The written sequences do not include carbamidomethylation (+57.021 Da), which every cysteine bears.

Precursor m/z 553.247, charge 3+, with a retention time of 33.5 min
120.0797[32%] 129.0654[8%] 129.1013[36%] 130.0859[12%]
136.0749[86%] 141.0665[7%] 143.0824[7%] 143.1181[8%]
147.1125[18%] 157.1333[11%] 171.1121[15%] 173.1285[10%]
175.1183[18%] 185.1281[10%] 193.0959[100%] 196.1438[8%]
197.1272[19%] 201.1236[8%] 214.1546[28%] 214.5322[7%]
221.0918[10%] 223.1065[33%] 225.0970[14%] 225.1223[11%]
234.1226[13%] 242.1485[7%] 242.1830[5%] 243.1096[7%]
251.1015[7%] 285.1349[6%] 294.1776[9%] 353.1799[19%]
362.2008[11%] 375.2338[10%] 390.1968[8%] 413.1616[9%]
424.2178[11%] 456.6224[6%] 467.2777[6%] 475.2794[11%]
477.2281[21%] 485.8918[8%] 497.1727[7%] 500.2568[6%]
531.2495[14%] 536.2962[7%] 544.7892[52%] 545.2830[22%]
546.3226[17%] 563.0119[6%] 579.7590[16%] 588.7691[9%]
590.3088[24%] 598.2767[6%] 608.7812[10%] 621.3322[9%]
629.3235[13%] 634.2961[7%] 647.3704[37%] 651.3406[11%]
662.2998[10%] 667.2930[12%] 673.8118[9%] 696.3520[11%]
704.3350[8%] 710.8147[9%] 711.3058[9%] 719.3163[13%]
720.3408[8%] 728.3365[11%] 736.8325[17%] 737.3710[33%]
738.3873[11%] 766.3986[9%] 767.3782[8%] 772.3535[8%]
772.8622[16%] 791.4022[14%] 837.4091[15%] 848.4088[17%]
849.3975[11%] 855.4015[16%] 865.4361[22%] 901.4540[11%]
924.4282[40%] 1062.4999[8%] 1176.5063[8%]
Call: GYNFN[Deamidated]HSADFETVR, probability 0.98
Mods: deamidation on N5; Calculated mass: 1656.7168 Da; Explained intensity: 30%; Backbone bonds with an ion: 9 of 13; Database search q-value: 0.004; From protein: Actin-related protein 2 (arx-2, P53489); Location: 201-214
Interpreted peaks:
* 193.0959 = a2+
* 136.0749 = immonium Y
* 924.4282 = y8+
* 120.0797 = immonium F
* 175.1183 = y1+
* 579.7590 = y10-H2O++
* 837.4091 = y7+
* 531.2495 = y9++
* 719.3163 = y12++
* 651.3406 = y5+
* 662.2998 = y11++
* 375.2338 = y3+
* 221.0918 = b2+
* 710.8147 = y12-NH3++
* 588.7691 = y10++
* 1176.5063 = y10+

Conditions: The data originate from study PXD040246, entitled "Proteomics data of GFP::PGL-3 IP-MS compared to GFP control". The biological source of the sample is Caenorhabditis elegans. Experimental condition: material: embryos; treatment: heat stress (26 °C); extract: GFP-Trap immunoprecipitation. The peptides come from proteins digested with trypsin. Acquisition details: instrument Orbitrap Exploris 480, fragmentation HCD.